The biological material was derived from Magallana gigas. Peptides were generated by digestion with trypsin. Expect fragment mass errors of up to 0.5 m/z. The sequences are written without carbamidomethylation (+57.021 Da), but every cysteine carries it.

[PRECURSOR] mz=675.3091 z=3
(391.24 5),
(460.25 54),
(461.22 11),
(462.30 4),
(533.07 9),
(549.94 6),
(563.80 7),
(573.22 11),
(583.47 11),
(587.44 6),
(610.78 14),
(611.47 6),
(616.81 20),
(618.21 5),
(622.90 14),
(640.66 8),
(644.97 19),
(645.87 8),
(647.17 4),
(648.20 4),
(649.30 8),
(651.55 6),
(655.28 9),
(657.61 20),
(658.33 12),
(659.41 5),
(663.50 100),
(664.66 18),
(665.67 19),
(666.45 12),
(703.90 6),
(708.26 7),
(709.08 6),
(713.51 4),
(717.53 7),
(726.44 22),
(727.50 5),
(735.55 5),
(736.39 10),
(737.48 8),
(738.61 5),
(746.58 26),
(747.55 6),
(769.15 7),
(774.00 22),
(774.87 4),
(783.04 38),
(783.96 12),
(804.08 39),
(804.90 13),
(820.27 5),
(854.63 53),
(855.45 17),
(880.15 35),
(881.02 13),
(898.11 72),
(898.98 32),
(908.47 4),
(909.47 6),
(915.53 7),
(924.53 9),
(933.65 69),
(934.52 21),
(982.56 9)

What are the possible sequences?
ASASTDYYTRGDYIPGMR [near certain, 99%]

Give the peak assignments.
y15^2	898.11
y16^2	933.65
y4	460.25
y14^2	854.63
y13^2	804.08
b14^2	783.04
y12^2	746.58
b13^2	726.44
b14-H2O^2	774.00
b12^2	644.97
y16^3	622.90
y10^2	583.47
y4 isotope	461.22
y5	573.22
y6	736.39
y9^2 or b6	533.07
y16-H2O^2	924.53
b11^2	587.44
y8	908.47

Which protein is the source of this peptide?
pyruvate dehydrogenase (acetyl-transferring) (CGI_10004181, K1QI11), residues 294 to 311; it is shared, with other genes numbering 1.

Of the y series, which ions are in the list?
y4, y5, y6, y8, y10, y12, y13, y14, y15 and y16.